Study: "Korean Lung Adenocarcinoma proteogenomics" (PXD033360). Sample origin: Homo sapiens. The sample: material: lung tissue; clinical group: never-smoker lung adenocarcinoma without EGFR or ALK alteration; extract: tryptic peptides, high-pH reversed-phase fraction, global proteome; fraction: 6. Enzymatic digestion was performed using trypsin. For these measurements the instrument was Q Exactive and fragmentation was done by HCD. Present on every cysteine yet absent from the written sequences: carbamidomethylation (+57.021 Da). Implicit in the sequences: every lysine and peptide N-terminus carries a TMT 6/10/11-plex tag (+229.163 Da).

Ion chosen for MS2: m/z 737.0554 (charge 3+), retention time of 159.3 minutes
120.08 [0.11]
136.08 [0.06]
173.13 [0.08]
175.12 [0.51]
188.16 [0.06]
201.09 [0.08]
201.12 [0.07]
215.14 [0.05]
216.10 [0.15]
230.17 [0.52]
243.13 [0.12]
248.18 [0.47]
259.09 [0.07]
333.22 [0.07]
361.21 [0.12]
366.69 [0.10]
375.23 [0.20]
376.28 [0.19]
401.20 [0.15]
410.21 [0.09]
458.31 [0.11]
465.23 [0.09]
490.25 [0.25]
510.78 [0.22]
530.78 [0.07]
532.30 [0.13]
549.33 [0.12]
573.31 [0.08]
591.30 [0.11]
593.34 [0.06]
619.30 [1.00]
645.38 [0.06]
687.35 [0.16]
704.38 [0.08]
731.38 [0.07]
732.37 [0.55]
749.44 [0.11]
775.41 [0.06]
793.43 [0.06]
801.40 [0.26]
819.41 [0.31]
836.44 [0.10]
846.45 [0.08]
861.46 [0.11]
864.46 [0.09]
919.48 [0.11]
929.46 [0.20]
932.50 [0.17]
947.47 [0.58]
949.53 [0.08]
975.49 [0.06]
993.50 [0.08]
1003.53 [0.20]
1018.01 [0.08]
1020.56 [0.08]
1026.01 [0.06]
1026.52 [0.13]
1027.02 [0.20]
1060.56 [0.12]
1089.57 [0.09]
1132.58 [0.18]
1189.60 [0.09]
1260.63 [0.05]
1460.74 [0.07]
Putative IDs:
1) MEEISQLEAAESIAFRR (prob. 99%)
Chemical formula: C92[13C]4H158N25[15N]O31S; Theoretical neutral mass: 2208.1412 Da; Share of listed intensity explained: 74%; Backbone bonds with an ion: 12 of 16; Protein: Unconventional myosin-IXb (MYO9B, Q13459); Taxon: Homo sapiens; Observed mass: 2208.144 Da; Residues the ladder does not order: A10-E11, S12-I13, A14-R16
Explained peaks:
m/z 175.12: y1+
m/z 549.33: y4+
m/z 749.44: y6+
m/z 375.23: y6++
m/z 949.53: y8+
m/z 1020.56: y9+
m/z 510.78: y9++
m/z 361.21: b1+
m/z 490.25: b2+
m/z 619.30: b3+
m/z 732.37: b4+
m/z 819.41: b5+
m/z 947.47: b6+
m/z 1060.56: b7+
m/z 1189.60: b8+
m/z 1260.63: b9+
m/z 1018.01: b16++
m/z 532.30: y4-NH3+
m/z 645.38: y5-NH3+
m/z 861.46: y7-NH3+
m/z 932.50: y8-NH3+
m/z 1003.53: y9-NH3+
m/z 1132.58: y10-NH3+
m/z 801.40: b5-H2O+
m/z 929.46: b6-H2O+
m/z 333.22: a1+
m/z 591.30: a3+
m/z 704.38: a4+
m/z 919.48: a6+
m/z 731.38: parent-NH3+++
m/z 173.13: int(IS-CO)
m/z 201.09: int(EA)
m/z 201.12: int(IS)
m/z 215.14: int(EI-CO)
m/z 216.10: int(SQ)
m/z 243.13: int(EI)
m/z 259.09: int(EE)
m/z 401.20: int(AESI)
m/z 120.08: immonium F
m/z 230.17: tag ion